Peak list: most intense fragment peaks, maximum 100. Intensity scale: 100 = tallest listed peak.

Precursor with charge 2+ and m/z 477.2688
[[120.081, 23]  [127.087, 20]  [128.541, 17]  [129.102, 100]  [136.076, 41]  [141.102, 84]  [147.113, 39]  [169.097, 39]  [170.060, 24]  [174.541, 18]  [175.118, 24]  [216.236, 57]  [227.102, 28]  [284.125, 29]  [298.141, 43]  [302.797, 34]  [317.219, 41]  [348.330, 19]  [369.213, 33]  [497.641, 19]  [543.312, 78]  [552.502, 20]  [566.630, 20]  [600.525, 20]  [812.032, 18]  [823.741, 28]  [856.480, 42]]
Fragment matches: [(129.10, "y_1-H2O"), (141.10, "a_2"), (147.11, "y_1"), (169.10, "b_2"), (284.13, "internal PEG"), (298.14, "b_3"), (317.22, "y_3"), (543.31, "y_5"), (856.48, "y_8")]
Likeliest peptide: PAELPEGIK (0.99)
Chemical formula: C43H72N10O14
Precursor mass error: +0.1 ppm
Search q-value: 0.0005
Measured neutral mass: 952.523 Da
Specificity: one end was not made by the enzyme

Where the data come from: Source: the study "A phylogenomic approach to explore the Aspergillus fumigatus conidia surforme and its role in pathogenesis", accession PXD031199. Experimental condition: material: conidial surface peptides (trypsin shaving); medium: potato dextrose agar. The protease here was trypsin. Mass spectrometer: Q Exactive HF.